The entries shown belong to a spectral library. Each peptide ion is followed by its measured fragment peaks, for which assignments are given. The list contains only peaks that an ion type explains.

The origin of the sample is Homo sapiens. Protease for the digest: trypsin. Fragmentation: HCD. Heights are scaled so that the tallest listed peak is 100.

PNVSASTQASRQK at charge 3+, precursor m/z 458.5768
-----
	mz:1063.540, intensity:36, annotation:y10
	mz:905.483, intensity:29, annotation:y8
	mz:717.400, intensity:49, annotation:y6
	mz:700.373, intensity:27, annotation:y6-NH3
	mz:638.845, intensity:10, annotation:y12(2+)
	mz:589.340, intensity:79, annotation:y5
	mz:572.319, intensity:15, annotation:y5-NH3
	mz:556.275, intensity:11, annotation:b6
	mz:538.268, intensity:11, annotation:b6-H2O
	mz:532.287, intensity:20, annotation:y10(2+)
	mz:518.303, intensity:37, annotation:y4
	mz:469.247, intensity:13, annotation:b5
	mz:451.236, intensity:10, annotation:b5-H2O
	mz:398.205, intensity:12, annotation:b4
	mz:311.172, intensity:17, annotation:b3
	mz:214.119, intensity:24, annotation:int(NV)
	mz:212.103, intensity:100, annotation:b2
	mz:186.123, intensity:48, annotation:int(NV-CO)
	mz:184.108, intensity:28, annotation:a2
	mz:159.076, intensity:17, annotation:int(SA)
	mz:147.112, intensity:20, annotation:y1
	mz:131.081, intensity:10, annotation:int(SA-CO)
	mz:130.086, intensity:12, annotation:y1-NH3
	mz:129.102, intensity:19, annotation:y1-H2O
	mz:101.070, intensity:32, annotation:immonium Q
-----
Confidence: 99%

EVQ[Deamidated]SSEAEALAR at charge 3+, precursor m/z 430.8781
-----
	mz:759.398, intensity:8, annotation:y7
	mz:732.306, intensity:17, annotation:b7
	mz:714.297, intensity:12, annotation:b7-H2O
	mz:661.269, intensity:18, annotation:b6
	mz:643.258, intensity:21, annotation:b6-H2O
	mz:630.358, intensity:54, annotation:y6
	mz:559.321, intensity:100, annotation:y5
	mz:541.311, intensity:21, annotation:y5-H2O
	mz:514.214, intensity:13, annotation:b5-H2O
	mz:427.183, intensity:20, annotation:b4-H2O
	mz:359.241, intensity:90, annotation:y3
	mz:340.151, intensity:23, annotation:b3-H2O
	mz:315.684, intensity:8, annotation:y6(2+)
	mz:246.156, intensity:73, annotation:y2
	mz:217.082, intensity:16, annotation:int(Q[Deamidated]S)
	mz:215.642, intensity:9, annotation:y4(2+)
	mz:211.108, intensity:25, annotation:b2-H2O
	mz:201.124, intensity:20, annotation:a2
	mz:201.088, intensity:30, annotation:int(EA)
	mz:199.072, intensity:18, annotation:int(Q[Deamidated]S-H2O)
	mz:180.125, intensity:10, annotation:y3(2+)
	mz:175.119, intensity:26, annotation:y1
	mz:173.093, intensity:10, annotation:int(EA-CO)
-----
Confidence: 99%